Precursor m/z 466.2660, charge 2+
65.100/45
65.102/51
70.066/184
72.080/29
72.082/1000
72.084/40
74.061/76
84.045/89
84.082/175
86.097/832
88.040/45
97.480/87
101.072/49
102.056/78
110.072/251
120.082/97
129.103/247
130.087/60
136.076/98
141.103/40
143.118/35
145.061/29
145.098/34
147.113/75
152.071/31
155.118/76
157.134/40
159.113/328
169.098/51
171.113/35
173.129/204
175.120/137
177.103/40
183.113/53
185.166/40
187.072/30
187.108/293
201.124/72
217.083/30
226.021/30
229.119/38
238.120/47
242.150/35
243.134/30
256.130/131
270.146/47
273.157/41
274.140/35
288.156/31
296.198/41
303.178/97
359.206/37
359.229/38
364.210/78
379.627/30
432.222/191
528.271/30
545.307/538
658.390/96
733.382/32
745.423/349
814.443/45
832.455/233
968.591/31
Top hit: VSSILEQR
Est. probability: 99%
Other candidates: none found
Modifications: none
Precursor error: +4.3 ppm
Cleavages seen: 7 of 7
Observed mass: 930.517 Da
Matched peaks: 72.08: immonium V; 84.05: immonium E-H2O; 86.10: immonium L/I; 101.07: immonium Q; 102.06: immonium E; 159.11: a2; 169.10: b2-H2O; 173.13: int. SI-CO; 175.12: y1; 183.11: int. SI-H2O; 187.11: b2; 201.12: int. SI; 243.13: int. LE; 256.13: b3-H2O; 270.15: int. SSI-H2O; 273.16: y4++; 274.14: b3; 288.16: int. SSI; 303.18: y2; 364.21: y6-H2O++; 432.22: y3; 545.31: y4; 658.39: y5; 745.42: y6; 814.44: y7-H2O; 832.46: y7

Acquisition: Sample conditions: organism: Montipora capitata; material: skeletal matrix; treatment: non-bleached. The peptides result from digestion with trypsin. Instrument = Q Exactive; fragmentation = HCD.